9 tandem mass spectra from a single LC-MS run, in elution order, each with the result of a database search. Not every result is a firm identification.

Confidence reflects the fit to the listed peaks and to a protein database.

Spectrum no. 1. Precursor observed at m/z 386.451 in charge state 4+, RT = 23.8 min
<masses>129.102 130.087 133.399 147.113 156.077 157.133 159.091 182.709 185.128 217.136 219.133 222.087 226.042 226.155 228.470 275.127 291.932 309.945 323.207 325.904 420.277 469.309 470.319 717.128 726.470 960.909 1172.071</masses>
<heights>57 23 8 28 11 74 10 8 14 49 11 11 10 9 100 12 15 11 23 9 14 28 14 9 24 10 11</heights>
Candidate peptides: no confident match
Observed mass: 1541.775 Da

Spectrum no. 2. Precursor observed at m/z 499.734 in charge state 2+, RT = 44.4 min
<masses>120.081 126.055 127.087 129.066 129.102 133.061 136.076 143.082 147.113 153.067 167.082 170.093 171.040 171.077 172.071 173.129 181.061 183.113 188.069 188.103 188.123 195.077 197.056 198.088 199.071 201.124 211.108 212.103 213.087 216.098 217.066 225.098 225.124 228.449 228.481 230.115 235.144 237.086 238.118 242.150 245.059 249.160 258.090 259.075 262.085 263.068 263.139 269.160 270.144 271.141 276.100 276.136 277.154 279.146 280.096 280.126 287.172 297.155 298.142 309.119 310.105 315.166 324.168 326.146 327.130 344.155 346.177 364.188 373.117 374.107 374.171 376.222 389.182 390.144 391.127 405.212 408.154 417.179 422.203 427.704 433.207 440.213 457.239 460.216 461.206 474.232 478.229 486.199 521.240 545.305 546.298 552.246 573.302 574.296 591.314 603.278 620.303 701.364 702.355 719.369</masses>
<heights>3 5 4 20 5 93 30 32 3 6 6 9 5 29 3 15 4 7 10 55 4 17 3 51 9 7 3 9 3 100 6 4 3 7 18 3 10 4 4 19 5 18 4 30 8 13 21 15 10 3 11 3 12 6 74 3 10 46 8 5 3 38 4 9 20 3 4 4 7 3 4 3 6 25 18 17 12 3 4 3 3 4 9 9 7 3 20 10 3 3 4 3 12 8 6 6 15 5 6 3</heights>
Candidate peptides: not identified
Observed mass: 997.453 Da

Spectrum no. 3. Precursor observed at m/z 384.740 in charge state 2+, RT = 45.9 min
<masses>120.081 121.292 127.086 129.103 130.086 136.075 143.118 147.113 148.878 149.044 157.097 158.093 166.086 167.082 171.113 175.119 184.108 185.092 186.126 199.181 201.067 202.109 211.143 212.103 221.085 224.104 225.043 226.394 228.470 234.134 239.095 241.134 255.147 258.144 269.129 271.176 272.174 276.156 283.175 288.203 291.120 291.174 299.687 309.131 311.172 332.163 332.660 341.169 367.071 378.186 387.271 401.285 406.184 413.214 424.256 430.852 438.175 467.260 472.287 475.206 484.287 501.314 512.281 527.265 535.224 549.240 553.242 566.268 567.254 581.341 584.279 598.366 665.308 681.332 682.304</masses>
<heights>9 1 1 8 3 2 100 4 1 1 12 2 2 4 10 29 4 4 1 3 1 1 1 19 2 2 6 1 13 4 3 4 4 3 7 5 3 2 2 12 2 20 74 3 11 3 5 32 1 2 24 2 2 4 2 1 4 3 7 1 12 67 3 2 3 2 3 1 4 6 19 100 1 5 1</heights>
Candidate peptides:
* GIPNVLR [0.85]
Share of listed intensity explained: 68%
Observed mass: 767.465 Da
Interpreted peaks: {"y1": 175.119, "y2": 288.203, "y3": 387.271, "y4": 501.314, "y5": 598.366, "y5++": 299.687, "b2": 171.113, "y1-NH3": 158.093, "y2-NH3": 271.176, "y4-NH3": 484.287, "y5-NH3": 581.341, "y5-NH3++": 291.174, "a2": 143.118, "internal PN-CO": 184.108, "internal IP": 211.143, "internal PN": 212.103, "internal PNV": 311.172, "internal IPNV": 424.256}

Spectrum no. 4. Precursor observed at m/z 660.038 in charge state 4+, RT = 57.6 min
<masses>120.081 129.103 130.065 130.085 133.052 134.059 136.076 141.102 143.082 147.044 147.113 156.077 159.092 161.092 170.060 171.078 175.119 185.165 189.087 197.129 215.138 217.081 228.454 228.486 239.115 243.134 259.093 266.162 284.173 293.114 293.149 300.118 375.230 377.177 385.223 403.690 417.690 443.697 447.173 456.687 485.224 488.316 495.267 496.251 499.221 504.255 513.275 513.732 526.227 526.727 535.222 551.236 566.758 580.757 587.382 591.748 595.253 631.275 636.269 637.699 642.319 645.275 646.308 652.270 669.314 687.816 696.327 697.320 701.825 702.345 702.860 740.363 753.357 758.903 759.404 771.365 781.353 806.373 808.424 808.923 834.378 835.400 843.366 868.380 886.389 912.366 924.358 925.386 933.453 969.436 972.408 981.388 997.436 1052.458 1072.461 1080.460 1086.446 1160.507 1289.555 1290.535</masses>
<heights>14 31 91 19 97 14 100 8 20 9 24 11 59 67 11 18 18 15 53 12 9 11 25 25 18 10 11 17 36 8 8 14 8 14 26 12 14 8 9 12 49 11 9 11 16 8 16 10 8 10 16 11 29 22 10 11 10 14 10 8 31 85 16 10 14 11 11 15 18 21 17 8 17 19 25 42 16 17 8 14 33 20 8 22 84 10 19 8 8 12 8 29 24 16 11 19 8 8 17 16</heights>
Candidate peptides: none found
Observed mass: 2636.123 Da

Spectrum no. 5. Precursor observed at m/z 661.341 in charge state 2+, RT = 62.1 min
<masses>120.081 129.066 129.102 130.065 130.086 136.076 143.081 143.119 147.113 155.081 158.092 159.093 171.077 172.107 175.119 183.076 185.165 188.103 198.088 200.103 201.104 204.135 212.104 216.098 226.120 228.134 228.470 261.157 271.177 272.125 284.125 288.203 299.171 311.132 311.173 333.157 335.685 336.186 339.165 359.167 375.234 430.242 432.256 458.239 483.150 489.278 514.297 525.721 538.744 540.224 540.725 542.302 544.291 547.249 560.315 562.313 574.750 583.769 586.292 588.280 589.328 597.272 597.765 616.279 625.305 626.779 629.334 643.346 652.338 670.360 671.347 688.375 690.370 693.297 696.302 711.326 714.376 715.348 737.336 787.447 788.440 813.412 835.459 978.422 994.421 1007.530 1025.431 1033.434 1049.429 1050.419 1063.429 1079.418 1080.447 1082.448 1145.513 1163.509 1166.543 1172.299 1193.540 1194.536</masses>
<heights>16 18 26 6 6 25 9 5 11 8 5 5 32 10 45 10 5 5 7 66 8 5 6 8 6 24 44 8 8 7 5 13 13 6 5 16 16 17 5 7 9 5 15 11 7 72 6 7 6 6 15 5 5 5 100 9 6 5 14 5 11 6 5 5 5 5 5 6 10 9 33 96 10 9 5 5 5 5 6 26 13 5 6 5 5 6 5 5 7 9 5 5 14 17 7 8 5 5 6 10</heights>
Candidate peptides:
* QSVGDFVSGALNK [0.75]
Observed mass: 1320.667 Da
Interpreted peaks: {"y1": 147.113, "y2": 261.157, "y6": 589.328, "y8": 835.459, "y10": 1007.530, "b2": 216.098, "y1-H2O": 129.102, "y1-NH3": 130.086, "y7-NH3++": 336.186, "b2-H2O": 198.088, "b6-H2O": 616.279, "b7-H2O": 715.348, "a2": 188.103, "precursor-H2O++": 652.338, "Imm-F": 120.081}

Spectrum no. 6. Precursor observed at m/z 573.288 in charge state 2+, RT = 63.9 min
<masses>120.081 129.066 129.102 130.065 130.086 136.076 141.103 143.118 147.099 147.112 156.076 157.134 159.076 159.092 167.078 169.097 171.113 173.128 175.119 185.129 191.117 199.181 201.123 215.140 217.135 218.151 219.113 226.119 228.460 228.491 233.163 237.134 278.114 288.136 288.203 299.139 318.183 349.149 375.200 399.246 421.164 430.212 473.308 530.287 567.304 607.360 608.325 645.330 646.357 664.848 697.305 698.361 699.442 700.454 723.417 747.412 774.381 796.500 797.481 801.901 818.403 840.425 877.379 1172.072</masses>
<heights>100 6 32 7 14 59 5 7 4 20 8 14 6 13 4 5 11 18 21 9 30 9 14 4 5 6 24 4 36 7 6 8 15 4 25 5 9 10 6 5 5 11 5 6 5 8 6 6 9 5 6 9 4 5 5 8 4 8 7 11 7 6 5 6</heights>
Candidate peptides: unidentified
Observed mass: 1144.561 Da

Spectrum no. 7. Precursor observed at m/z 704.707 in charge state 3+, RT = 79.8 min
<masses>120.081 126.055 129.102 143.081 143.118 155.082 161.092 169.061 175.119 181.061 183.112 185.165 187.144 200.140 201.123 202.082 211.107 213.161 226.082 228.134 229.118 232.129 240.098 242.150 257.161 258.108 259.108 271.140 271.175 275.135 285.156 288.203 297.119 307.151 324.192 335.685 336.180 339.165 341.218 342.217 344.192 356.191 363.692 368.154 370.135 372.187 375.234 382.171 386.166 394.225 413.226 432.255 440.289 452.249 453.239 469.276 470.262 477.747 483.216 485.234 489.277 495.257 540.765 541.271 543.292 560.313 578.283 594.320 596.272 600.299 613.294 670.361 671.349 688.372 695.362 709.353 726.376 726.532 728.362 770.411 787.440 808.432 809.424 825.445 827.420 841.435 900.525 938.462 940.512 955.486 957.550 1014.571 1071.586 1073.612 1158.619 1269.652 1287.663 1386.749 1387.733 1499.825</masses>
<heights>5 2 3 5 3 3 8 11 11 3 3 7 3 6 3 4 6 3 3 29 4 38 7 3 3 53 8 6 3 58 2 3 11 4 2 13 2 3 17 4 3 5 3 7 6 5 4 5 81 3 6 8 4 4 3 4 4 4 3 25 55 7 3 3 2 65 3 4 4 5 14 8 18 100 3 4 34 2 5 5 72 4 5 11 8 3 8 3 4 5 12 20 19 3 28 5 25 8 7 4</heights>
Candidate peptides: unidentified
Observed mass: 2111.099 Da

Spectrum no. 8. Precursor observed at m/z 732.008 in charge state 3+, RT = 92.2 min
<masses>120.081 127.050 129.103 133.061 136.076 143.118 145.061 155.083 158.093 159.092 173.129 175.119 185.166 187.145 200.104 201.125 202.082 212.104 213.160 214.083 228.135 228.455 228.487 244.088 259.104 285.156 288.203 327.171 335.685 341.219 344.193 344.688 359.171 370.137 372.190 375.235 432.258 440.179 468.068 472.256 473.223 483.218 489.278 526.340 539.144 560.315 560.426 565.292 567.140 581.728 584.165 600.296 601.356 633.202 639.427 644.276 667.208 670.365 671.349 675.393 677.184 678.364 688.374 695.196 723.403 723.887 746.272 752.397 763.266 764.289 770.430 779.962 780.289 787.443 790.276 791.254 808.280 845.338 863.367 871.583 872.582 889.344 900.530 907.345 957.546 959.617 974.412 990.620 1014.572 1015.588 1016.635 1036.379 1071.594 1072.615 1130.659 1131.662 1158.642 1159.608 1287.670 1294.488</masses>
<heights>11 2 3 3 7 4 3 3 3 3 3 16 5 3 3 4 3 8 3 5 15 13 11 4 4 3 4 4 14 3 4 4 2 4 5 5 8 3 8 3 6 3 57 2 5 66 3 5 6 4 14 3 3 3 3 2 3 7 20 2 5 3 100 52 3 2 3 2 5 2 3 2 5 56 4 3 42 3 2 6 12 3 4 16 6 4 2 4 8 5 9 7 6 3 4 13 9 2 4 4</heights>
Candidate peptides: unknown
Observed mass: 2193.002 Da

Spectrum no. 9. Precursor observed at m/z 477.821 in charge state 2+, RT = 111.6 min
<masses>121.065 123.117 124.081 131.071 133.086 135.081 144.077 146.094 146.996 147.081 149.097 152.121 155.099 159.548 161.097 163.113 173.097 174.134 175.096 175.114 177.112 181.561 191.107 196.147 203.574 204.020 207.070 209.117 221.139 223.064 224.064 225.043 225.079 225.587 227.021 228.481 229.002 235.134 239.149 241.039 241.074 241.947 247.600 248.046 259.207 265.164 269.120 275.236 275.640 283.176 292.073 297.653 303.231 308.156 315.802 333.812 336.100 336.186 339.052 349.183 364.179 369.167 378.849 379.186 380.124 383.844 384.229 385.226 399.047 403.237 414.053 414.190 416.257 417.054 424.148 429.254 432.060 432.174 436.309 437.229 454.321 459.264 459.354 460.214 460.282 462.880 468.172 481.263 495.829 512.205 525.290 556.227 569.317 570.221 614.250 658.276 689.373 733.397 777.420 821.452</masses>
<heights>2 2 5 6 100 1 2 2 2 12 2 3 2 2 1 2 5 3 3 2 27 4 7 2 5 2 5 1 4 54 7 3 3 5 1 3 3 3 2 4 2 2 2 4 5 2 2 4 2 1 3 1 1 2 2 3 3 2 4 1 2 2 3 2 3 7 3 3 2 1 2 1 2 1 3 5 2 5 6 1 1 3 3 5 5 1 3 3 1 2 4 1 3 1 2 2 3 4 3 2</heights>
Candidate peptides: not identified
Observed mass: 953.627 Da

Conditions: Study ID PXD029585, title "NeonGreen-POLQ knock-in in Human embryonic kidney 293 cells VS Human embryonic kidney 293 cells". The sample analysed here came from Homo sapiens. Recorded for this sample: strain: HEK-293T; material: nuclear extract; extract: mNeonGreen-Trap immunoprecipitation. Enzyme used for proteolysis: trypsin. Fragment spectra were generated by HCD and measured on Orbitrap Exploris 480.